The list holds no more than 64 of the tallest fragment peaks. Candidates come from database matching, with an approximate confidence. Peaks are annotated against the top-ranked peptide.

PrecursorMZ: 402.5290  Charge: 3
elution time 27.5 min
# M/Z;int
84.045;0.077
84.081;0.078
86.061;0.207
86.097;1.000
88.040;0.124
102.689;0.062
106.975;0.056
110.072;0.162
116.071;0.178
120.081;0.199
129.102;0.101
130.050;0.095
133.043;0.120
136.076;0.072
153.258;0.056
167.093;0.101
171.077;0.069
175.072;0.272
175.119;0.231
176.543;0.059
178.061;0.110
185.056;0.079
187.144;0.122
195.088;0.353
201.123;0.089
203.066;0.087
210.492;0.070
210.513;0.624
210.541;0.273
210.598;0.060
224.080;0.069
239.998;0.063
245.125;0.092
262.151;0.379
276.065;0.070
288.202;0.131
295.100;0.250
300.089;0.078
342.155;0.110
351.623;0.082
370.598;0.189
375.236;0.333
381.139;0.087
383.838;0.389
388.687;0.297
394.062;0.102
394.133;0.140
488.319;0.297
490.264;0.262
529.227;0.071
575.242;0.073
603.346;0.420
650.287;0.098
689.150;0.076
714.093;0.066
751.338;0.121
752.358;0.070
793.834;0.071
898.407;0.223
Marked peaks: 86.097 [L/I immonium], 88.040 [D immonium], 110.072 [H immonium], 120.081 [F immonium], 133.043 [C(cam) immonium], 175.119 [y1], 245.125 [y2-NH3], 262.151 [y2], 342.155 [GHF internal], 375.236 [y3], 490.264 [y4], 650.287 [y5], 751.338 [y6], 898.407 [y7]
Peptide call: IGHFTC[Carbamidomethyl]DLSR (99%)
PTMs: carbamidomethylation on C6 | Molecular formula: C51H80N16O16S | Order not fixed by the main ion series: I1-H3

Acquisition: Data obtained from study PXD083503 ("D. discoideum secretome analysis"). Material from Dictyostelium discoideum was analysed. Conditions of this sample: material: culture supernatant (secretome); treatment: starvation; time: 6 h; medium: phosphate buffer-sorbitol with 100 µM CaCl2. Peptides were generated by digestion with trypsin. Tandem mass spectra were obtained on Q Exactive.